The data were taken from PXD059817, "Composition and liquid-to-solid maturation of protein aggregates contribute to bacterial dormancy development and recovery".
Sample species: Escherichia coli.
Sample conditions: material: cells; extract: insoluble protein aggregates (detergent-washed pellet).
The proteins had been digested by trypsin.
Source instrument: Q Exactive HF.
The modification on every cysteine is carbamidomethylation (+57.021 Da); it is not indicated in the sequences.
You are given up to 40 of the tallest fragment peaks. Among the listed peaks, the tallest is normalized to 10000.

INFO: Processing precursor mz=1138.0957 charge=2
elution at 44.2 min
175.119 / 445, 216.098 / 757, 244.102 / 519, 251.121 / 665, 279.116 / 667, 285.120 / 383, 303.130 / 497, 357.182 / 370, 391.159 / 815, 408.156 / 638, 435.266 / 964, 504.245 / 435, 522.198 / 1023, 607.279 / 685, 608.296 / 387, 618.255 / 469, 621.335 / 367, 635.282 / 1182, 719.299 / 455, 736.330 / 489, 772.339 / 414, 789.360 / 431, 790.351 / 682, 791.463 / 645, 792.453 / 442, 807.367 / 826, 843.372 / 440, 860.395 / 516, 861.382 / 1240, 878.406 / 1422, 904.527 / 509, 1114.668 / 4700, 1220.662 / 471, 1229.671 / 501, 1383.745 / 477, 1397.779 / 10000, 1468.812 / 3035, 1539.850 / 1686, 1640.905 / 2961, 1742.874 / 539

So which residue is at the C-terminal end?
Arginine [R].

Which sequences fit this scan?
MFENITAAPADPILGLADLFR
Certainty: 0.99
Lower-ranked matches: nothing close

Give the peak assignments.
y1 +R = 175.119 | y3 +LF = 435.266 | y5 +AD = 621.335 | y8 +LGL = 904.527 | y10 +PI = 1114.668 | y11 +D = 1229.671 | y13 +PA = 1397.779 | y14 +A = 1468.812 | y15 +A = 1539.850 | y16 +T = 1640.905 | b2 +MF = 279.116 | b3 +E = 408.156 | b4 +N = 522.198 | b5 +I = 635.282 | b6 +T = 736.330 | b7 +A = 807.367 | b8 +A = 878.406 | b5-17 = 618.255 | b6-17 = 719.299 | b7-18 = 789.360 | b7-17 = 790.351 | b8-18 = 860.395 | b8-17 = 861.382 | a2 = 251.121 | int(FEN) = 391.159 | int(FENI) = 504.245